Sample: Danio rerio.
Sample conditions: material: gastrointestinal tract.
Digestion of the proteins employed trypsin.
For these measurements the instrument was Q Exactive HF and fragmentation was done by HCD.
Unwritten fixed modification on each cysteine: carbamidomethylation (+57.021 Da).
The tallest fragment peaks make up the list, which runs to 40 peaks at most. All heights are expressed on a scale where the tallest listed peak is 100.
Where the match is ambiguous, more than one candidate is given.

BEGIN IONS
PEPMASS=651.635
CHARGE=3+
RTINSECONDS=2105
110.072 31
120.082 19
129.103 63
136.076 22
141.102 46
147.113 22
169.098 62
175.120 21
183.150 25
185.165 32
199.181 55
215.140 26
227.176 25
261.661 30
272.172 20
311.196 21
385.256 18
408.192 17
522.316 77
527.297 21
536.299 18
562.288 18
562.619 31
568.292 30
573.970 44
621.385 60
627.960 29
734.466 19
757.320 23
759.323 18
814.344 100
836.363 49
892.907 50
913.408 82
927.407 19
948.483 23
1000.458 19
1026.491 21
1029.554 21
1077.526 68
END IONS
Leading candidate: APLGDDDDKIVGGYECTK, probability 90%
PTMs: only the fixed ones; Molecular formula: C82H129N21O32S; Calculated mass: 1951.8833 Da; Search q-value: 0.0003; Species: Danio rerio; Termini: one end was not made by the enzyme
Peak identities:
129.103	y1-H2O
136.076	Y immonium
141.102	a2
147.113	y1
169.098	b2
408.192	y3
627.960	y17+++
757.320	y6
814.344	y7
836.363	y15++
892.907	y16++
913.408	y8
927.407	b9
1026.491	y9